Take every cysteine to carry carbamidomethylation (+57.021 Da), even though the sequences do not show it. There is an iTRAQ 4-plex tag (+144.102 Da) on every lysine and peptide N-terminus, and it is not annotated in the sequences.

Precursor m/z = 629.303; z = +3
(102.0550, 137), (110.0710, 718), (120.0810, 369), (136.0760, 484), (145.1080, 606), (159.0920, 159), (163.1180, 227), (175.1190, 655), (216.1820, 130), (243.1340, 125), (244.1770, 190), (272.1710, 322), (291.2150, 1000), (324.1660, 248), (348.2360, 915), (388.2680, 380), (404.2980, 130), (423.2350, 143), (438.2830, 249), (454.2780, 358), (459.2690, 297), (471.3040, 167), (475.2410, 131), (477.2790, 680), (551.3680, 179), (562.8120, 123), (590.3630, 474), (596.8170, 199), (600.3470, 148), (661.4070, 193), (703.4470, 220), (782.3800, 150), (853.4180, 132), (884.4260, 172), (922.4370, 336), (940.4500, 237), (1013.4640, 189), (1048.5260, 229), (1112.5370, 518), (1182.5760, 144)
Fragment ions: 102.0550: imm E, 136.0760: imm Y, 145.1080: intact tag, 159.0920: imm W, 216.1820: a1, 244.1770: b1, 291.2150: y1, 454.2780: y2, 471.3040: b3, 600.3470: b4
Assignment: VLNEECDQNWYK
Assignment confidence: good
Other possibilities: none found
Formula: C77[13C]6H124N20[15N]2O26S
Theoretical neutral mass: 1884.8920 Da
Intensity explained: 27%
Cleavages seen: 5 of 11
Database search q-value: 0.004
From protein: Growth factor receptor-bound protein 2 (Grb2, Q60631)
Residues: 27-38
Species: Mus musculus

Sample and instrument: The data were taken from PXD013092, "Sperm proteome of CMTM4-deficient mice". The sample was taken from Mus musculus. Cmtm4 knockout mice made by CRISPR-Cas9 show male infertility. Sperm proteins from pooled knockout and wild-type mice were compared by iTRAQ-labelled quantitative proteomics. Recorded for this sample: material: sperm; itraq mix: Cmtm4 knockout and wild type. The proteins underwent trypsin digestion. The instrument in this experiment was Q Exactive.